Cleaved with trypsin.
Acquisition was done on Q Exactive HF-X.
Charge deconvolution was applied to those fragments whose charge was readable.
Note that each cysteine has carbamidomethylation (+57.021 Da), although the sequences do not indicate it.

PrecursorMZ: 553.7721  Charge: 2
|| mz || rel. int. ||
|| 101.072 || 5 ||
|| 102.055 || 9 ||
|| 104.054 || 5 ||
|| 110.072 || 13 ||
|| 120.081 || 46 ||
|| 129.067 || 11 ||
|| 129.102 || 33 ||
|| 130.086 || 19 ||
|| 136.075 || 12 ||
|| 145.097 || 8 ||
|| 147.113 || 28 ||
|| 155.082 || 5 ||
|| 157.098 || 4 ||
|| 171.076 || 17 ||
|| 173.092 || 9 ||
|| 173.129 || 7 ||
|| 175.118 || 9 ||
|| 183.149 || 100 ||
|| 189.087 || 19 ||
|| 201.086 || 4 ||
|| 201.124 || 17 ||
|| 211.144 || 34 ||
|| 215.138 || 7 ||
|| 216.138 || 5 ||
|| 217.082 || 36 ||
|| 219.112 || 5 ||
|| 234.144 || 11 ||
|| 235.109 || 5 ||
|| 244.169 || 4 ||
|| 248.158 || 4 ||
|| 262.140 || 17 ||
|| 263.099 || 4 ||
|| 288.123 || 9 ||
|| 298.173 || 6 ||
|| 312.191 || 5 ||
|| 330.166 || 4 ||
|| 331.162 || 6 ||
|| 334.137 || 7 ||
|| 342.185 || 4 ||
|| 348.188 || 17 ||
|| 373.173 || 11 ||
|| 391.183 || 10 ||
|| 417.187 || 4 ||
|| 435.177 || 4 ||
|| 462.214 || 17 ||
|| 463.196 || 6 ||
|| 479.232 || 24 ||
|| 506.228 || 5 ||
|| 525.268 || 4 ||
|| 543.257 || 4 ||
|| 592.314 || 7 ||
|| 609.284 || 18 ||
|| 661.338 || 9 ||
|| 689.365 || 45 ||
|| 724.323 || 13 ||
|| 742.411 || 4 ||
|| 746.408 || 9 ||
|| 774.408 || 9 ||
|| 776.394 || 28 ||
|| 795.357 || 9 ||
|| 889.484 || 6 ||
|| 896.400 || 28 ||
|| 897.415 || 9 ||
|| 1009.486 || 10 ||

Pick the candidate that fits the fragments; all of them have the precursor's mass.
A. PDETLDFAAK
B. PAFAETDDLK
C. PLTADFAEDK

Candidate C.

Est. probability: 0.99
Fragment matches:
* 147.113 = y1
* 262.140 = y2
* 391.183 = y3
* 462.214 = y4
* 609.284 = y5
* 724.323 = y6
* 795.357 = y7
* 896.400 = y8
* 1009.486 = y9
* 211.144 = b2
* 312.191 = b3
* 129.102 = y1-H2O
* 130.086 = y1-NH3
* 373.173 = y3-H2O
* 183.149 = a2
* 145.097 = int TA-CO
* 155.082 = int TA-H2O
* 173.092 = int TA
* 201.086 = int AE
* 215.138 = int LT
* 219.112 = int FA
* 102.055 = E immonium
* 120.081 = F immonium